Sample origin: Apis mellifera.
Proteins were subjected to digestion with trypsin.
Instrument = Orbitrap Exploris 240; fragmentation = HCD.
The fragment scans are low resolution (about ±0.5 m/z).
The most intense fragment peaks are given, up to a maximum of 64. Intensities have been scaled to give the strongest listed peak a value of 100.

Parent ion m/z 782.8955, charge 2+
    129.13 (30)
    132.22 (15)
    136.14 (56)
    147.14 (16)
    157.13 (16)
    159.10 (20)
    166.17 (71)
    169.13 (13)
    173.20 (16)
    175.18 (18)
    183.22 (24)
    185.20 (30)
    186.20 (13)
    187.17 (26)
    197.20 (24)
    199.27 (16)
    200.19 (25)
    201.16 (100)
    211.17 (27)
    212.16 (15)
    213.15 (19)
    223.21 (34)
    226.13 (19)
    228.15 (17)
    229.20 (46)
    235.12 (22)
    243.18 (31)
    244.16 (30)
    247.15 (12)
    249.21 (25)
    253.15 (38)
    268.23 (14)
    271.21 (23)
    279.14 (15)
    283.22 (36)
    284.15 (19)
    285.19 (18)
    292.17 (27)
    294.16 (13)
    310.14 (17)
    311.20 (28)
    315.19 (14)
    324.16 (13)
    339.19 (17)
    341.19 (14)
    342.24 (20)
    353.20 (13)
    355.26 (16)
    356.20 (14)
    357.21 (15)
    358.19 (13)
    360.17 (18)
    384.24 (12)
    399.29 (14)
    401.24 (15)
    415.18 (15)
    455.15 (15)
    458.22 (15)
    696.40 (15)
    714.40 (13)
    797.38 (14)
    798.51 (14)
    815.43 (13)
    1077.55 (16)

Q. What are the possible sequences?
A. EVLDKETVNQVGSF
Assignment confidence: 0.99
Close rivals: none close

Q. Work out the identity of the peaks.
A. 166.17 (y1); 201.16 (a2); 211.17 (b2-H2O); 229.20 (b2); 235.12 (y2-H2O); 253.15 (y2); 292.17 (y3-H2O); 310.14 (y3); 324.16 (b3-H2O); 342.24 (b3); 696.40 (b6-H2O); 714.40 (b6); 797.38 (b7-H2O); 815.43 (b7)

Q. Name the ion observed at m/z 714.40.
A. m/z 714.40 is identified as b6, representing the first 6 residues (EVLDKE), charge 1+.